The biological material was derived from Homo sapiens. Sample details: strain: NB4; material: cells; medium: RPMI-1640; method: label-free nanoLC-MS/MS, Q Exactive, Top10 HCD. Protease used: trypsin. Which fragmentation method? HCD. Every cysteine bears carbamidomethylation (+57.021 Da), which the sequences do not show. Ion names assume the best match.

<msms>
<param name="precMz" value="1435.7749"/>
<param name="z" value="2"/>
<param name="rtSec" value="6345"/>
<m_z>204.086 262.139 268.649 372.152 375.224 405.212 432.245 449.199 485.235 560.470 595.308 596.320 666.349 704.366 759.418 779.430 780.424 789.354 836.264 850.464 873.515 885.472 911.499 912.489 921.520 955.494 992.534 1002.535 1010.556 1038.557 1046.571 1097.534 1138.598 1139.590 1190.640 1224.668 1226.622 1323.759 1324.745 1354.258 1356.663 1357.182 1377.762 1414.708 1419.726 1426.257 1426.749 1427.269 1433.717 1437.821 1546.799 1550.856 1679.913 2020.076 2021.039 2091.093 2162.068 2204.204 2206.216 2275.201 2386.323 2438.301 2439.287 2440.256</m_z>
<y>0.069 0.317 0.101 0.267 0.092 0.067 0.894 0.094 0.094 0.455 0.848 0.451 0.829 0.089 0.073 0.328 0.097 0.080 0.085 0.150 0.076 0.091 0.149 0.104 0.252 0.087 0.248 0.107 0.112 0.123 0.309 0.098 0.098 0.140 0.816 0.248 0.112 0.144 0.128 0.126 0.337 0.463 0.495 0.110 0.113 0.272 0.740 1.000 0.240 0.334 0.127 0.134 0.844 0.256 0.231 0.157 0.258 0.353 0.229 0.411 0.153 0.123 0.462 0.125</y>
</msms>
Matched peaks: y2 +DK (262.139) | y3 +L (375.224) | y4 +G (432.245) | y5 +Y (595.308) | y6 +A (666.349) | y7 +L (779.430) | y8 +A (850.464) | y10 +AA (992.534) | y12 +PT (1190.640) | y14 +NE (1433.717) | y15 +I (1546.799) | y27^2 (1377.762) | b4 (372.152) | b5 +I (485.235) | b10 (955.494) | b12 +LR (1224.668) | b15 +VIN (1550.856) | b16 +E (1679.913) | b20 (2020.076) | b20^2 (1010.556) | b21 +A (2091.093) | b22 +L (2204.204) | b24 +AY (2438.301) | precursor-18^2 (1426.257) | precursor-17^2 (1426.749) | int. LAYG (405.212) | int. YGLD (449.199) | b24 13C (2439.287)
Peptide call: DAGQISGLNVLRVINEPTAAALAYGLDK isolated at M+1 (prob. 0.90)
Modified residues: none; Formula: C126H209N35O41; Theoretical neutral mass: 2868.5345 Da; Share of listed intensity explained: 57%; Taxon: Homo sapiens; Residues the ladder does not order: A2-Q4, S6-V10, L11-R12, P17-T18, D27-K28